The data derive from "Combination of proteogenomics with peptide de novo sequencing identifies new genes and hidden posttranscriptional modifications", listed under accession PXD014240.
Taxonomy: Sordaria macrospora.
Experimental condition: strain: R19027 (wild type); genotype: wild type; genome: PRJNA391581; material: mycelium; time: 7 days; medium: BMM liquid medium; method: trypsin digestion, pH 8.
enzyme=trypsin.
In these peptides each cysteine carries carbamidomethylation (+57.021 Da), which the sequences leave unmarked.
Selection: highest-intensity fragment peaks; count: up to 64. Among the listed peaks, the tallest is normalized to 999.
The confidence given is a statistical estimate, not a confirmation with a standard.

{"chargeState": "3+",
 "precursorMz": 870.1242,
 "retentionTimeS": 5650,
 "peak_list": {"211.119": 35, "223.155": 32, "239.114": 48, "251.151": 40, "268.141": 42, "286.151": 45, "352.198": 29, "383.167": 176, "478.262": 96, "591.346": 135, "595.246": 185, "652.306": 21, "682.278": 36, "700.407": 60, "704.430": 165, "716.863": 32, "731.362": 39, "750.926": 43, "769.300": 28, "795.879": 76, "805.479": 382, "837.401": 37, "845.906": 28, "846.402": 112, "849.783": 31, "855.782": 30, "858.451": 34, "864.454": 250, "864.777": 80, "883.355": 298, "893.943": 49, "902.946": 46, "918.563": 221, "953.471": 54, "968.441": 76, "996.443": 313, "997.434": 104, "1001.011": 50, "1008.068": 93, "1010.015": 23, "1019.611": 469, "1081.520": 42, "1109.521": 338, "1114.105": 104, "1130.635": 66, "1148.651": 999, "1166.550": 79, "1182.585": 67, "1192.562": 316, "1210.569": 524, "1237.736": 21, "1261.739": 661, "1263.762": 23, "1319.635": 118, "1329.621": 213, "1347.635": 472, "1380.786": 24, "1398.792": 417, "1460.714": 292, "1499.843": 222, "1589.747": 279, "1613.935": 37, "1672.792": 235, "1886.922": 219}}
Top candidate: (-17.03)-QRDPDSSNILTHLETLTLLTTTR (very strong, 99%)
PTMs: cyclisation to pyroglutamate on the N-terminus
Formula: C111H186N32O40
Calculated monoisotopic mass: 2607.3504 Da
Share of listed intensity explained: 86%
What each peak is: 211.119 (TH-CO internal) | 223.155 (HL-CO internal) | 239.114 (TH internal) | 251.151 (HL internal) | 268.141 (b2) | 352.198 (LTH internal) | 383.167 (b3) | 478.262 (y4) | 591.346 (y5) | 595.246 (b5) | 682.278 (b6) | 704.430 (y6) | 805.479 (y7) | 845.906 (b15++) | 864.454 (precursor-NH3+++) | 883.355 (b8) | 918.563 (y8) | 968.441 (a9) | 996.443 (b9) | 1019.611 (y9) | 1081.520 (a10) | 1109.521 (b10) | 1130.635 (y10-H2O) | 1148.651 (y10) | 1192.562 (b11-H2O) | 1210.569 (b11) | 1261.739 (y11) | 1319.635 (a12) | 1329.621 (b12-H2O) | 1347.635 (b12) | 1380.786 (y12-H2O) | 1398.792 (y12) | 1460.714 (b13) | 1499.843 (y13) | 1589.747 (b14) | 1672.792 (b15-H2O) | 1886.922 (b17-H2O)